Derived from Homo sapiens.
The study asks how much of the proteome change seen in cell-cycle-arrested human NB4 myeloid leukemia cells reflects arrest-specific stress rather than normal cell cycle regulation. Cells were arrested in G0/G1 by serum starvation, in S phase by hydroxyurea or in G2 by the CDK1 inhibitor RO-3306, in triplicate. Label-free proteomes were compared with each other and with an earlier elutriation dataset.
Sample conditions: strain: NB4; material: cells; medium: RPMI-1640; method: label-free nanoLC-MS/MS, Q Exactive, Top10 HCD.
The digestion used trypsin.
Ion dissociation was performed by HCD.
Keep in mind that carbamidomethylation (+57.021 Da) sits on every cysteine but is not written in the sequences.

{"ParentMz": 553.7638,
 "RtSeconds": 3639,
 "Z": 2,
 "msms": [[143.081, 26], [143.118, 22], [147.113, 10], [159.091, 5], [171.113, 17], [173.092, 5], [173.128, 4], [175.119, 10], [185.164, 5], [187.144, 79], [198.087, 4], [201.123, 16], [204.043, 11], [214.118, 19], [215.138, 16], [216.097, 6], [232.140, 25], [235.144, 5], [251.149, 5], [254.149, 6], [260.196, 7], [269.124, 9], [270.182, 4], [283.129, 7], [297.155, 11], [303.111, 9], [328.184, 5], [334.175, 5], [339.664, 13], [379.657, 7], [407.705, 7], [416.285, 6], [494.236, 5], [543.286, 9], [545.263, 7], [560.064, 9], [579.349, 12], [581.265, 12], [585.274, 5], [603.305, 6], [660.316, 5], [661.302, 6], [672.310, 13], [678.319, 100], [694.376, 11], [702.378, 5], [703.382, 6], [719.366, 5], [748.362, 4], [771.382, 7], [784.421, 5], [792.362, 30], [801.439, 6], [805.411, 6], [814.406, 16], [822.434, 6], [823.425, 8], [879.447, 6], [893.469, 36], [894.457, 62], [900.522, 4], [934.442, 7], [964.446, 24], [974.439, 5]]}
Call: [+43.0058]-VATNPSFDGR
Confidence: 0.99
Could also be: none
Matched intensity: 33%
Measured neutral mass: 1105.513 Da
Order taken from the database: F7-D8
Interpreted peaks:
- 678.319: y6+
- 792.362: y7+
- 143.081: b1+
- 232.140: y2+
- 964.446: y9+
- 214.118: b2+
- 339.664: y6++
- 581.265: y5+
- 297.155: b3-H2O+
- 175.119: y1+
- 494.236: y4+